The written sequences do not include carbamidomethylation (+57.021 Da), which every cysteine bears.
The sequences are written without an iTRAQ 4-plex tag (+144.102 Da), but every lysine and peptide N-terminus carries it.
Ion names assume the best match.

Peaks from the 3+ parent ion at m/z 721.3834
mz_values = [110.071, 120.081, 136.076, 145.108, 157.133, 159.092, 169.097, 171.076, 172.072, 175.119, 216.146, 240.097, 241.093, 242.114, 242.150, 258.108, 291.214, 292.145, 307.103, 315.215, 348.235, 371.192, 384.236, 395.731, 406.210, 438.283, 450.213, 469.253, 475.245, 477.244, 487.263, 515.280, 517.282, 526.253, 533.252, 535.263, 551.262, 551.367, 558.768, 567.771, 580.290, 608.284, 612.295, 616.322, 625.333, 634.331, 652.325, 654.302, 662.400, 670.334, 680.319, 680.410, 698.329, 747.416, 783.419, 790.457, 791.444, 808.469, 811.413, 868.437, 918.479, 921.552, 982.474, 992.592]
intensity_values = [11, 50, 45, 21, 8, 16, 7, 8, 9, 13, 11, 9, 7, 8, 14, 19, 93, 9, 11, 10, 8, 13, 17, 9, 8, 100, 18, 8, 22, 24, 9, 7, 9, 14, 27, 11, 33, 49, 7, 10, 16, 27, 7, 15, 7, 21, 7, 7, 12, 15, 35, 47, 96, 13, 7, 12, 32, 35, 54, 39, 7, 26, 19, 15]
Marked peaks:
- 291.21: y1 +K
- 438.28: y2 +F
- 551.37: y3 +L
- 680.41: y4 +E
- 808.47: y5 +Q
- 921.55: y6 +I
- 992.59: y7 +A
- 292.15: b1 +M[Oxidation]
- 450.21: b3 +AS
- 551.26: b4 +T
- 698.33: b5 +F
- 811.41: b6 +I
- 868.44: b7 +G
- 982.47: b8 +N
- 662.40: y4-H2O
- 790.46: y5-H2O
- 791.44: y5-NH3
- 395.73: y5-H2O^2
- 487.26: b4-CH4SO
- 533.25: b4-H2O
- 634.33: b5-CH4SO
- 680.32: b5-H2O
- 747.42: b6-CH4SO
- 918.48: b8-CH4SO
- 670.33: a5
- 783.42: a6
- 172.07: int(GN)
- 240.10: int(QE-H2O)
- 242.15: int(IQ)
- 258.11: int(QE)
- 371.19: int(IQE)
- 120.08: imm. F
- 145.11: cleaved tag
Matches: {"M[Oxidation]ASTFIGNSTAIQELFK": "50%", "M[Oxidation]SATFIGNSTAIQELFK": "30%", "MSSTFIGNSTAIQELFK": "10%"}

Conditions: The analysed material came from Mus musculus. Recorded for this sample: material: sperm; itraq mix: Cmtm4 knockout and wild type. Proteolysis was carried out with trypsin. The mass spectrometer used for acquisition was Q Exactive.